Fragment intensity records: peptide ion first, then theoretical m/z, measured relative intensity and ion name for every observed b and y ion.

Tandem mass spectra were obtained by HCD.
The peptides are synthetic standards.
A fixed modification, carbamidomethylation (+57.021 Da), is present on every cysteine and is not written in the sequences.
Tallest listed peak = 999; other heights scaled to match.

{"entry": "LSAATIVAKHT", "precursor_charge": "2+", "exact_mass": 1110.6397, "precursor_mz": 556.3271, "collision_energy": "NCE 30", "mz": [120.07,201.12,257.12,272.16,343.20,385.22,420.75,444.25,456.26,496.80,499.79,555.32,557.33,668.41,769.46,840.49,911.53,998.56], "RelativeIntensity": [999,639,559,340,240,270,290,150,849,150,649,719,80,539,859,370,410,250], "assignment": ["y1","b2","y2","b3","b4","y3","y8++","b5","y4","b10++","y10++","y5","b6","y6","y7","y8","y9","y10"]}

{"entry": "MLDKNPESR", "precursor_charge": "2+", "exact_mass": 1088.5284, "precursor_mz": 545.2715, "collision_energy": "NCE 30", "mz": [175.12,245.13,262.15,360.16,365.70,423.21,479.75,488.25,602.30,730.38,828.39,845.41,958.50], "RelativeIntensity": [130,200,200,80,130,140,250,989,160,320,60,999,240], "assignment": ["y1","b2","y2","b3","y6++","y7++","y8++","b4","b5","y6","b7","y7","y8"]}

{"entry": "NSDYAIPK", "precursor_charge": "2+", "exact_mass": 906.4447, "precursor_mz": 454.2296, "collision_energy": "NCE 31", "mz": [147.11,202.08,244.17,296.18,317.11,357.25,428.29,551.21,591.35,706.38,793.41], "RelativeIntensity": [90,110,999,10,30,90,90,20,120,80,60], "assignment": ["y1","b2","y2","y5++","b3","y3","y4","b5","y5","y6","y7"]}

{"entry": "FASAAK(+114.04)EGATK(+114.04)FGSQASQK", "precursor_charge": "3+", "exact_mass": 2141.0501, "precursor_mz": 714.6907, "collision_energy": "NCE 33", "mz": [147.11,219.11,275.17,306.14,362.20,377.18,433.24,448.22,547.78,561.30,598.31,648.33,662.34,690.36,705.35,726.86,791.39,819.40,847.93,852.42,855.42,876.42,883.45,918.96,934.45,947.46,962.48,998.00,1094.56,1195.61,1266.64,1323.67,1452.71], "RelativeIntensity": [120,599,80,180,240,40,210,70,130,80,110,190,60,70,899,70,40,80,240,999,40,40,250,130,60,40,390,110,180,170,80,280,210], "assignment": ["y1","b2","y2","b3","y3","b4","y4","b5","y9++","y5","y10++","y6","y12++","b6","y7","y13++","b14++","b7","y14++","y8","b15++","b8","y15++","y16++","b17++","b9","y17++","y18++","y9","y10","y11","y12","y13"]}

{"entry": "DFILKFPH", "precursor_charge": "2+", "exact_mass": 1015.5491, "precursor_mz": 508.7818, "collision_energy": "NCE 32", "mz": [156.08,253.13,263.10,264.65,321.19,376.19,377.73,400.20,451.27,489.27,528.29,617.37,641.38,754.46,764.43,861.49], "RelativeIntensity": [819,999,719,10,30,270,190,310,70,40,340,20,549,230,80,70], "assignment": ["y1","y2","b2","y4++","y5++","b3","y6++","y3","y7++","b4","y4","b5","y5","y6","b6","b7"]}

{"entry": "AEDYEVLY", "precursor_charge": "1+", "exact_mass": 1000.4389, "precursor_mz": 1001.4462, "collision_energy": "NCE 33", "mz": [182.08,201.09,295.17,316.11,479.18,608.22,707.29,820.37], "RelativeIntensity": [40,310,120,999,400,639,240,20], "assignment": ["y1","b2","y2","b3","b4","b5","b6","b7"]}

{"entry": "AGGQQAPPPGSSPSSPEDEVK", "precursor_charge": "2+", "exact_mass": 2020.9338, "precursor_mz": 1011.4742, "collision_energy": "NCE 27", "mz": [147.11,246.18,314.15,375.22,442.20,490.25,513.24,610.29,658.30,706.83,707.35,716.35,755.36,790.88,803.38,854.90,861.42,948.45,987.46,1035.49,1074.49,1161.53,1218.55,1219.57,1306.60,1315.60,1412.65,1509.71,1580.74], "RelativeIntensity": [20,20,80,10,90,10,559,90,20,50,40,90,909,70,30,10,20,40,130,50,60,30,20,10,30,90,190,999,60], "assignment": ["y1","y2","b4","y3","b5","y4","b6","b7","y13++","y14++","b8","y6","y15++","y16++","y7","y17++","b10","b11","y9","b12","y10","y11","y12","b14","b15","y13","y14","y15","y16"]}